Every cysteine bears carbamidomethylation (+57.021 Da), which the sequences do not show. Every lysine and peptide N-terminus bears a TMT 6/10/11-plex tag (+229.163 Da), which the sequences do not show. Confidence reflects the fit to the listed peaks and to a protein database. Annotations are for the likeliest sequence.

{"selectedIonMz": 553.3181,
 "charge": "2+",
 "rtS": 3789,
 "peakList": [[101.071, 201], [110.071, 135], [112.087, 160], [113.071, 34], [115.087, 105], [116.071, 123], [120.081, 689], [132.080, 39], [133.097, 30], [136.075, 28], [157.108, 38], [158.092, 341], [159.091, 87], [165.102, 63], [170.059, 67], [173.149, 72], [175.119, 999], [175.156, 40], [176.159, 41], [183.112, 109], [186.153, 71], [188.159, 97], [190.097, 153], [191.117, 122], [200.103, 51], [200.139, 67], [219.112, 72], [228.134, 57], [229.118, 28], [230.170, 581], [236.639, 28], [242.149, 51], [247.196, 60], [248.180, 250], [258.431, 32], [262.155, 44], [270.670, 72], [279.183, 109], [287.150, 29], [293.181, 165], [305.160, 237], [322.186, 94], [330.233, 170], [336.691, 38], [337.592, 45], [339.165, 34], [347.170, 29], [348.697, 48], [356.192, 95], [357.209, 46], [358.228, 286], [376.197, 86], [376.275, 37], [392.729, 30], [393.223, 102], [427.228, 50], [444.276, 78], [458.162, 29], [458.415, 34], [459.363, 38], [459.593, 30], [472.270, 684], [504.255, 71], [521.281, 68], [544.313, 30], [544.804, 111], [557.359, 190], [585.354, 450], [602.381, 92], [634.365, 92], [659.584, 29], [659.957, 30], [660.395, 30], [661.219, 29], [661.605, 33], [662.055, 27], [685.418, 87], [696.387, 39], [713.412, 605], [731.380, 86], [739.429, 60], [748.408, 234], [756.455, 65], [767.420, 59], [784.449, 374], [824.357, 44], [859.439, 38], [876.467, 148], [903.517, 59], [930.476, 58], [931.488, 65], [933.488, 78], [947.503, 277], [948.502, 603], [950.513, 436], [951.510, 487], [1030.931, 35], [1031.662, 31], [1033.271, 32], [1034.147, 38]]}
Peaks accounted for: imm Q at 101.071, imm R-NH3 at 112.087, imm F at 120.081, y1-H2O at 157.108, y1-NH3 at 158.092, y1 at 175.119, internal-AF-CO at 191.117, internal-QA at 200.103, internal-NL-CO at 200.139, internal-AF at 219.112, internal-NL at 228.134, cleaved tag at 230.170, internal-LQ at 242.149, y2-NH3 at 305.160, y2 at 322.186, a1 at 330.233, internal-QAF at 347.170, internal-NLQ at 356.192, b1 at 358.228, y3-NH3 at 376.197, y3 at 393.223, internal-NLQA at 427.228, a2 at 444.276, b2 at 472.270, y4-NH3 at 504.255, y4 at 521.281, prec-H2O^2 at 544.313, prec-NH3^2 at 544.804, a3 at 557.359, b3 at 585.354, y5 at 634.365, a4 at 685.418, b4-NH3 at 696.387, b4 at 713.412, y6-NH3 at 731.380, y6 at 748.408, a5 at 756.455, b5-NH3 at 767.420, b5 at 784.449
Best hit: QNLQAFR, probability 99%
Neutral mass: 1104.622 Da; Residues whose order the peaks leave open: none

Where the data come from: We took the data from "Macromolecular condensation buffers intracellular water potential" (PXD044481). Sample from Mus musculus. Sample conditions: material: primary lung fibroblasts; tmt channels: control, hypoosmotic, hyperosmotic, low temperature, high temperature (duplicates) mixed in one run. Proteolysis was carried out with trypsin. Instrument used: Q Exactive. Fragmentation used: HCD.